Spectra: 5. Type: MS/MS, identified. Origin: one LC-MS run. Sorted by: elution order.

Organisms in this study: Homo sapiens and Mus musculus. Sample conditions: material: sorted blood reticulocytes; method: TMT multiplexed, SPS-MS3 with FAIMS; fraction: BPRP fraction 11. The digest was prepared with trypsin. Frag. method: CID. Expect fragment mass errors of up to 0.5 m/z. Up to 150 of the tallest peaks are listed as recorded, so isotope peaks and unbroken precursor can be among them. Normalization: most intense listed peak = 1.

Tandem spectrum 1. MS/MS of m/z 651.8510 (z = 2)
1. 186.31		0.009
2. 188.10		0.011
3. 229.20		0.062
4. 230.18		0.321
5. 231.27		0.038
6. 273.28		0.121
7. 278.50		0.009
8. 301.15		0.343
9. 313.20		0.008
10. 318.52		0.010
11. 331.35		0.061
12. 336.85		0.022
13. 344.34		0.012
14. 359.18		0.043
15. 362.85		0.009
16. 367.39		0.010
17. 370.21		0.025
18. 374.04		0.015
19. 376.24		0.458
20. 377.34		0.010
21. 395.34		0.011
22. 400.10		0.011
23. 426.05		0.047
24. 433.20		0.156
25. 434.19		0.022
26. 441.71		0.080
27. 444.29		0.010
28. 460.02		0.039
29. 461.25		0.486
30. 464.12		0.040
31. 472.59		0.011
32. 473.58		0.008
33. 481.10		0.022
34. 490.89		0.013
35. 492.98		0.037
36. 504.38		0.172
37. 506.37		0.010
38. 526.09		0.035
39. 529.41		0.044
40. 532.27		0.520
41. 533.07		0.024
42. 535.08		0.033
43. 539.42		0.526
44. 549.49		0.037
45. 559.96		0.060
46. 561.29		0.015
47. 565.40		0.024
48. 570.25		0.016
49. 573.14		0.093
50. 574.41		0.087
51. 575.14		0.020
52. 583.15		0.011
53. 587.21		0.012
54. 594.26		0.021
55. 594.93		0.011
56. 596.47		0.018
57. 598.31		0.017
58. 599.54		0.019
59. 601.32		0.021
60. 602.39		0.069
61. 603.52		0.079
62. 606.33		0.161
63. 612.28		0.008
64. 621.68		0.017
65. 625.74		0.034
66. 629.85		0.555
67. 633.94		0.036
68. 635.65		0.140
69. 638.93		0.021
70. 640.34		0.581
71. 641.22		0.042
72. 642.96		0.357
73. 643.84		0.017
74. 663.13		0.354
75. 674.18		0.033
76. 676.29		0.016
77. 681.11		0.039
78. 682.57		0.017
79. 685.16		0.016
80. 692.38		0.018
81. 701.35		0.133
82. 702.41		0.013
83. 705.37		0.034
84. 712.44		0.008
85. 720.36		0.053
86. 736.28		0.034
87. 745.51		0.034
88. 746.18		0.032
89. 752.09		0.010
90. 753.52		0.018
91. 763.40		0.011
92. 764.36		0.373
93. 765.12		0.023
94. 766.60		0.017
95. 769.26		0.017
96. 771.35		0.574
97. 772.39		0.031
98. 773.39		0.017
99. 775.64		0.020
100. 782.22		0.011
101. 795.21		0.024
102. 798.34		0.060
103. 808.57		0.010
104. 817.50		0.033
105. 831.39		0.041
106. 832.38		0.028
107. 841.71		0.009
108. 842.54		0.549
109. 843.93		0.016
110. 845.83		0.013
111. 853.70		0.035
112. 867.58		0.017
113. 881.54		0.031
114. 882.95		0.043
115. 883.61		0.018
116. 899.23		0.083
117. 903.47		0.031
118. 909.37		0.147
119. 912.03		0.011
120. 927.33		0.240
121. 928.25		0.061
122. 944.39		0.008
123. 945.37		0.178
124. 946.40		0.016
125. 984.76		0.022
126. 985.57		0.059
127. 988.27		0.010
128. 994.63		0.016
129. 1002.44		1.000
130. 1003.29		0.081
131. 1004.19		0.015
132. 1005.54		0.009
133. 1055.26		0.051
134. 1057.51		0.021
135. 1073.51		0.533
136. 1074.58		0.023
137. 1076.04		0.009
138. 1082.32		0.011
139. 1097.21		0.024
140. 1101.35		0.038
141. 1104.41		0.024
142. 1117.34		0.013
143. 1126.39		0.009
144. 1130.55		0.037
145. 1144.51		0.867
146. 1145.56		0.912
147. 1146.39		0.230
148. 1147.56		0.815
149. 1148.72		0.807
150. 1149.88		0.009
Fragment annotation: y1 = 376.24; y2 = 539.42; y3 = 640.34; y4 = 771.35; y5 = 842.54; y6 = 1002.44; b1 = 301.15; b2 = 461.25; b3 = 532.27; b4 = 663.13; b5 = 764.36; b6 = 927.33; y1-NH3 = 359.18; b6-H2O = 909.37; a1 = 273.28; a2 = 433.20; a3 = 504.38; a5 = 736.28; precursor-H2O²⁺ = 642.96; y1+i = 377.34; y3+i = 641.22; y4+i = 772.39; b6+i = 928.25; y6+i = 1003.29
ID: (+229.16)-AC(+57.02)AMTYK(+229.16) 0.99

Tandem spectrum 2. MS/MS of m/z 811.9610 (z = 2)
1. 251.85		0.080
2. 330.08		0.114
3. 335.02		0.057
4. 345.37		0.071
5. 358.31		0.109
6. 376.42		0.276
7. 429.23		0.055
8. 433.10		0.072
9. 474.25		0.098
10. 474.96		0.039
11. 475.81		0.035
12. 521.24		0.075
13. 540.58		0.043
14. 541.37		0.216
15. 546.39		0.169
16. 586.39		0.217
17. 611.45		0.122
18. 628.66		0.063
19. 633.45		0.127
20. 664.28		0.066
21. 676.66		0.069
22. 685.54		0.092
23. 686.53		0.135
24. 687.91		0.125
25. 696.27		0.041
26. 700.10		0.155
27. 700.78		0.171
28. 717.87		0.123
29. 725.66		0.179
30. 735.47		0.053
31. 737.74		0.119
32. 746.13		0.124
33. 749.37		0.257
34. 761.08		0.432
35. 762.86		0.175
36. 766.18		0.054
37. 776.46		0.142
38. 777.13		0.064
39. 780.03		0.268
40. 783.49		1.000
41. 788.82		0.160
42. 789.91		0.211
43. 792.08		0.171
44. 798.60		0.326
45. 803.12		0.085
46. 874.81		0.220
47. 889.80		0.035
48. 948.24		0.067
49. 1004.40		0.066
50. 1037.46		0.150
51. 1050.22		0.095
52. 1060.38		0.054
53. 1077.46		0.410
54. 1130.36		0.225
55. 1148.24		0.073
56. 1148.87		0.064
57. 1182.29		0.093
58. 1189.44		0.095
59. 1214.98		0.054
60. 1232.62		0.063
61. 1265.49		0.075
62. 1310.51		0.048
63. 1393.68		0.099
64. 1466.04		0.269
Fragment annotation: y1 = 376.42; y3 = 546.39; y7 = 1037.46; y9²⁺ = 633.45; b3 = 586.39; b4 = 749.37; b7 = 1077.46; b7-NH3 = 1060.38; a1 = 330.08; a2 = 429.23; b1 or y1-H2O = 358.31; precursor-H2O²⁺ = 803.12
ID: (+229.16)-QVEYAQEAVK(+229.16) 0.99

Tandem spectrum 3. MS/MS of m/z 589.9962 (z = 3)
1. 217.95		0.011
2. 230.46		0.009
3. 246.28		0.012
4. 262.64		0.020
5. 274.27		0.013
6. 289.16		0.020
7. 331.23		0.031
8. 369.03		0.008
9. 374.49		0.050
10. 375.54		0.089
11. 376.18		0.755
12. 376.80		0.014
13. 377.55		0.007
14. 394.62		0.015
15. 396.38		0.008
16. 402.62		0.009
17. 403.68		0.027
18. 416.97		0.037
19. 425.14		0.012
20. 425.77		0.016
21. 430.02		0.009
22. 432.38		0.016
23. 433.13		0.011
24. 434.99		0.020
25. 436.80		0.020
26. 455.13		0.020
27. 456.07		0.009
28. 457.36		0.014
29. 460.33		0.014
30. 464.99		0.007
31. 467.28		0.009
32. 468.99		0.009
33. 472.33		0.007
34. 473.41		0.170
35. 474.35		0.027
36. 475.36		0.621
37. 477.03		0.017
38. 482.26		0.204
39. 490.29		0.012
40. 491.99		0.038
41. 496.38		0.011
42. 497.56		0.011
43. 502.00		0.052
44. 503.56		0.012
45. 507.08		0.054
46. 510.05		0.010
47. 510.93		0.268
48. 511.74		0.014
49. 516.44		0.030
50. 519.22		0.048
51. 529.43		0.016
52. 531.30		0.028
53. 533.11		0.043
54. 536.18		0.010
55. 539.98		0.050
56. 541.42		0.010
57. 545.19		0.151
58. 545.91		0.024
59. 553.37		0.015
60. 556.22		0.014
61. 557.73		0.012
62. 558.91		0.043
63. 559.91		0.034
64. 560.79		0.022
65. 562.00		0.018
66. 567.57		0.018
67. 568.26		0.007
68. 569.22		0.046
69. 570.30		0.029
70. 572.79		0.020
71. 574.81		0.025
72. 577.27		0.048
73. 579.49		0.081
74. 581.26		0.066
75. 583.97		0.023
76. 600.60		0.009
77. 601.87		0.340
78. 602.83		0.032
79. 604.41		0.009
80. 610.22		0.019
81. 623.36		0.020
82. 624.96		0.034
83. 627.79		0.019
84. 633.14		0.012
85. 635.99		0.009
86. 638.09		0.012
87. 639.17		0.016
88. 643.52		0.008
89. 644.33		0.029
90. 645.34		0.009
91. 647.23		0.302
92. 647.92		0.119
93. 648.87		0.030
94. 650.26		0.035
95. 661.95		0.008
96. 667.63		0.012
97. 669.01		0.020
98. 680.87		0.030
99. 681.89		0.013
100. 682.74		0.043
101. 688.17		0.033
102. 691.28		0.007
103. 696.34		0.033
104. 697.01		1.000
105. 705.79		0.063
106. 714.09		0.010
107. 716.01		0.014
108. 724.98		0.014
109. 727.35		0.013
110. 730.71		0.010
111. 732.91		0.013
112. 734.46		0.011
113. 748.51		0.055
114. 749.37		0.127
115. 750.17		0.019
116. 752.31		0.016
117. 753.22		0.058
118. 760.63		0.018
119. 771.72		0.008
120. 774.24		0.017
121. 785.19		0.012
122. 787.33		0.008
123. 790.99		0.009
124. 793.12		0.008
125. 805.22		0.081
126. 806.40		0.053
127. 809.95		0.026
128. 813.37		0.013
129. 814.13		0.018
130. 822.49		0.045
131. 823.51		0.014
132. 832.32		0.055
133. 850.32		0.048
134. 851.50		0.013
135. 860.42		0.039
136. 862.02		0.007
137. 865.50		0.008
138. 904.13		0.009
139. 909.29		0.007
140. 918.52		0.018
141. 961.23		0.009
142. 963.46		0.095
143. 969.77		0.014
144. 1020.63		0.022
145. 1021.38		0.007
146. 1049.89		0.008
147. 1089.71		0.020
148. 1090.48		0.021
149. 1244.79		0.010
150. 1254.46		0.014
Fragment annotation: y1 = 376.18; y2 = 475.36; y4 = 748.51; y5 = 805.22; b3 = 519.22; b4 = 650.26; b5 = 749.37; b5²⁺ = 375.54; b6 = 850.32; b7 = 963.46; b7²⁺ = 482.26; b8 = 1020.63; b10²⁺ = 647.23; b11²⁺ = 697.01; b7-H2O²⁺ = 473.41; b5+i = 750.17; y5+i = 806.40; b6+i = 851.50
ID: (+229.16)-SN(+0.98)SMVTLGC(+57.02)LVK(+229.16) 0.95

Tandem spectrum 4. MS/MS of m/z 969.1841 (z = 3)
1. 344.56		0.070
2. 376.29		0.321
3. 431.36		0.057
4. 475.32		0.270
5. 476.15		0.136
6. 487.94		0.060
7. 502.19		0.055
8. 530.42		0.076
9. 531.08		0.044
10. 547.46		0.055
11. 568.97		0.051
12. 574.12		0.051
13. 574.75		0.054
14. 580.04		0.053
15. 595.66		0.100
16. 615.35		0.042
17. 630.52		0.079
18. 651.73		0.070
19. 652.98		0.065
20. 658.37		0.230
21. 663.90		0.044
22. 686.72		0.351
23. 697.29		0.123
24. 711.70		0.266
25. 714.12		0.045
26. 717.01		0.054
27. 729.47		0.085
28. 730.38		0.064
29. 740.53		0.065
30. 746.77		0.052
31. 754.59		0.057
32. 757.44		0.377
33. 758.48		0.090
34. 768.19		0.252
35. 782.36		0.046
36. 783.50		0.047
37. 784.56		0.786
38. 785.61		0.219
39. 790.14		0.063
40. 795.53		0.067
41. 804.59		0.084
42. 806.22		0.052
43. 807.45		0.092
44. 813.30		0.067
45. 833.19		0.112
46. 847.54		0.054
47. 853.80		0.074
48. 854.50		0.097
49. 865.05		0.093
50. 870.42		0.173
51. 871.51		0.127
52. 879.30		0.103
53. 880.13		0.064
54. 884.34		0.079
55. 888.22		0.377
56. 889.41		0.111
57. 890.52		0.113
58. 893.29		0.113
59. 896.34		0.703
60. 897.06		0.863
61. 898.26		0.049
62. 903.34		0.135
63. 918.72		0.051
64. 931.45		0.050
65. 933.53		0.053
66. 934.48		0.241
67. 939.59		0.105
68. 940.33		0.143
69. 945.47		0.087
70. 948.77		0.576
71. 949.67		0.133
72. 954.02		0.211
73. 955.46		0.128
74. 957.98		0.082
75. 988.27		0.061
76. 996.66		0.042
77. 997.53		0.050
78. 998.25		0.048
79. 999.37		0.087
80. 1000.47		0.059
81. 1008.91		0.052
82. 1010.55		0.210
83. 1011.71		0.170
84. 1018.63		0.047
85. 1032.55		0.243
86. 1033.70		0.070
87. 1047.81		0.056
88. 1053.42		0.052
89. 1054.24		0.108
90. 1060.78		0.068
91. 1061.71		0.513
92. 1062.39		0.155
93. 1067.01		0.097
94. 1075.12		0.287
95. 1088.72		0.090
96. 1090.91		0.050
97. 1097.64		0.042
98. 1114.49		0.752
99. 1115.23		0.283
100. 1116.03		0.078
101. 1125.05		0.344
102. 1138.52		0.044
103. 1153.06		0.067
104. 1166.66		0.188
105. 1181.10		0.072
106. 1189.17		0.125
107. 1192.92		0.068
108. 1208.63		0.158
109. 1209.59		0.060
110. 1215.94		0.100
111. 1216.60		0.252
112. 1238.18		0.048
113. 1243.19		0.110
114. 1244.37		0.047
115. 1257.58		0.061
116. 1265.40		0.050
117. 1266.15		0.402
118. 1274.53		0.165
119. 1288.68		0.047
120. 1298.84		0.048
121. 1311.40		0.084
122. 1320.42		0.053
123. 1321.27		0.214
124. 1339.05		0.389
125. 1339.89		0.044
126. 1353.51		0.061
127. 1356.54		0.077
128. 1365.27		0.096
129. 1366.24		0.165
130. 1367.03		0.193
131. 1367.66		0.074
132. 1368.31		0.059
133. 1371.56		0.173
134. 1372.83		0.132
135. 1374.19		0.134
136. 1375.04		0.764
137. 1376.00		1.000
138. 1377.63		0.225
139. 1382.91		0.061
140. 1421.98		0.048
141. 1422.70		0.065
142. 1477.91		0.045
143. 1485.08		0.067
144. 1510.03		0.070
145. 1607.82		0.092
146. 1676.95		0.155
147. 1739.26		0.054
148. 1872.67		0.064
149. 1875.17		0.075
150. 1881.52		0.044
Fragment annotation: y1 = 376.29; y2 = 475.32; y5 = 784.56; y7 = 1032.55; y11²⁺ = 768.19; y13²⁺ = 896.34; y14²⁺ = 954.02; y15²⁺ = 1018.63; y16²⁺ = 1075.12; y17²⁺ = 1125.05; y19²⁺ = 1238.18; b3 = 431.36; b4 = 530.42; b5 = 658.37; b6 = 757.44; b7 = 870.42; b9 = 1114.49; b11 = 1371.56; b11²⁺ = 686.72; b17²⁺ = 1061.71; b19²⁺ = 1166.66; b9-NH3 = 1097.64; a6 = 729.47; b6+i = 758.48; y5+i = 785.61; y7+i = 1033.70
ID: (+229.16)-GGSVQVLEDQELTC(+57.02)QPEPLVVK(+229.16) and a sodium ion in place of a proton (+21.982 Da), position not fixed by the fragments 0.90

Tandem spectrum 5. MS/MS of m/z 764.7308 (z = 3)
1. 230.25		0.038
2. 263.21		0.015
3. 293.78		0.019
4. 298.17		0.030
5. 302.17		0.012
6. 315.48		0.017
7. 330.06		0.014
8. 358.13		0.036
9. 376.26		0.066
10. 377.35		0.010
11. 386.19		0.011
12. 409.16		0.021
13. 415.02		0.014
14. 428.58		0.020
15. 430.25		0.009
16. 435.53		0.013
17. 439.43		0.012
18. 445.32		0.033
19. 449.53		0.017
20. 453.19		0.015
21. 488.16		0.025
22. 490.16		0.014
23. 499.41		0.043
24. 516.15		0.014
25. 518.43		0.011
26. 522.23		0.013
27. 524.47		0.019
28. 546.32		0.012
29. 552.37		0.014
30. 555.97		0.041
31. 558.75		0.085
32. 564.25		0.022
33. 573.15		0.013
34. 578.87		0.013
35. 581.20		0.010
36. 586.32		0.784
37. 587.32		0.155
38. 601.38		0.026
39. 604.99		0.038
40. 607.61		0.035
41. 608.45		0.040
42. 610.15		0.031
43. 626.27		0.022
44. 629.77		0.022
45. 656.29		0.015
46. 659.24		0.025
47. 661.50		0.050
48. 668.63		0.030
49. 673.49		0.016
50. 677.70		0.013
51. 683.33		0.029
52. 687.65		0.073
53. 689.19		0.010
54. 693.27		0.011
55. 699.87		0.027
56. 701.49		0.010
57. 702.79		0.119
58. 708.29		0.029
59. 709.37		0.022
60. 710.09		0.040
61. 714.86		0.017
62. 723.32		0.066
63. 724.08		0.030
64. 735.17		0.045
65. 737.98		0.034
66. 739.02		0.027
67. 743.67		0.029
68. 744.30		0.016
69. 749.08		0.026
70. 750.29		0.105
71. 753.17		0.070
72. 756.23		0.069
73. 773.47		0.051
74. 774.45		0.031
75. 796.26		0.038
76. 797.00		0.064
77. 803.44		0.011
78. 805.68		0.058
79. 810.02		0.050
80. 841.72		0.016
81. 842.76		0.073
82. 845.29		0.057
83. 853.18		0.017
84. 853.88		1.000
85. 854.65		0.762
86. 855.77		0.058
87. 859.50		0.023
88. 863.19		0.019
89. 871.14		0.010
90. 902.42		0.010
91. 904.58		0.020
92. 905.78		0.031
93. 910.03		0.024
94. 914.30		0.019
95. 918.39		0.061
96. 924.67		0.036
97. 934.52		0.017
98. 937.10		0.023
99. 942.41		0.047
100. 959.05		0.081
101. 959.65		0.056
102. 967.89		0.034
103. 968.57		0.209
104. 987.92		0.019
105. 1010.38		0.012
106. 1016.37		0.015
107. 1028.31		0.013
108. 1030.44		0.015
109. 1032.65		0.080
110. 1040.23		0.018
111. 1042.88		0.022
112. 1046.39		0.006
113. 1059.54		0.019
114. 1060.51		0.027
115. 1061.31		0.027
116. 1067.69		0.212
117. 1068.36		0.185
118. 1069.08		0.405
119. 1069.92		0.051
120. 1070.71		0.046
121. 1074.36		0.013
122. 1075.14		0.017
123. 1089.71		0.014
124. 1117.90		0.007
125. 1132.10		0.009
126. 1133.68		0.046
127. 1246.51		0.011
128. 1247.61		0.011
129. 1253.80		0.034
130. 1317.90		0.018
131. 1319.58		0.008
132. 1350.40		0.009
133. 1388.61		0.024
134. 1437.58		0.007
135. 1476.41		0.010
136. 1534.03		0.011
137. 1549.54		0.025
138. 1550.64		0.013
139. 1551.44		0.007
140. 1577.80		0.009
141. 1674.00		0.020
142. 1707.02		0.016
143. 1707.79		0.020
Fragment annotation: y1 = 376.26; y3 = 586.32; y4 = 723.32; y10²⁺ = 659.24; y11 = 1388.61; y13²⁺ = 810.02; y16²⁺ = 967.89; b1 = 358.13; b2 = 445.32; b5 = 773.47; b9 = 1133.68; b14²⁺ = 853.88; b12-H2O²⁺ = 702.79; b9-H2O²⁺ or b9-NH3²⁺ = 558.75; b16²⁺ or y16-H2O²⁺ = 959.05; y1+i = 377.35; y3+i = 587.32; b5+i = 774.45
ID: (+229.16)-QSTQVMAASMSAFDPLK(+229.16) with a sodium ion in place of a proton (+21.982 Da); the site is not settled 0.90